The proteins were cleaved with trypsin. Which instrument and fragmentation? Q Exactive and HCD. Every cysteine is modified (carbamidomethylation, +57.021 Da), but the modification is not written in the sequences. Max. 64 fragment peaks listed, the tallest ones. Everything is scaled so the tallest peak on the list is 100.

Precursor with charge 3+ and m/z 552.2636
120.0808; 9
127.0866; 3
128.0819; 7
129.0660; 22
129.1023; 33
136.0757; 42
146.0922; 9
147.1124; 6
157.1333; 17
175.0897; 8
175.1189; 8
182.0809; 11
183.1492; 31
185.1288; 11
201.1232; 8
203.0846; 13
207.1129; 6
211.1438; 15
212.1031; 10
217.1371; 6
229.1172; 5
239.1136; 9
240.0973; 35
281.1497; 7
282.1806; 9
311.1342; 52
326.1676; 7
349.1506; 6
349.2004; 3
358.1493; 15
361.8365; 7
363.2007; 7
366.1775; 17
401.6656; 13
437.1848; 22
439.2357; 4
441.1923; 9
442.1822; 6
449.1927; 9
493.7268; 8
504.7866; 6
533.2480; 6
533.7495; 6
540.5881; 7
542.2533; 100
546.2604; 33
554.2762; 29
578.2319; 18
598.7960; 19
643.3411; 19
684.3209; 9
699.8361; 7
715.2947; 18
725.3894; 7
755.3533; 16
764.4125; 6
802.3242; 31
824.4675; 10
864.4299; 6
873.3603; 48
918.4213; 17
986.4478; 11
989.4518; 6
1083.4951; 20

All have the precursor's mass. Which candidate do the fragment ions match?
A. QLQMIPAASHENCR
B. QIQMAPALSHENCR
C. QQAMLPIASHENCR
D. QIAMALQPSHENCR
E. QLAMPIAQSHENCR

Answer: C
The b and y ions that match come to 9 for A, 11 for B, 15 for C, 7 for D and 8 for E.

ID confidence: 99%
Ion assignments: 157.13 is internal-IA-CO, 175.09 is internal-AM-CO, 175.12 is y1, 183.15 is internal-LP-CO, 185.13 is internal-IA, 203.08 is internal-AM, 211.14 is internal-LP, 239.11 is b2-H2O, 240.10 is b2-NH3, 282.18 is internal-PIA, 311.13 is b3-NH3, 358.15 is y5(2+), 401.67 is y6(2+), 437.18 is y7(2+), 441.19 is b4-H2O, 449.19 is y3, 493.73 is y8(2+), 533.25 is y9-H2O(2+), 533.75 is y9-H2O(2+) iso1, 542.25 is y9(2+), 546.26 is prec-H2O(3+), 554.28 is b5-H2O, 578.23 is y4, 598.80 is y10(2+), 699.84 is y12(2+), 715.29 is y5, 755.35 is y13-NH3(2+), 764.41 is b7-H2O, 802.32 is y6, 873.36 is y7, 986.45 is y8, 1083.50 is y9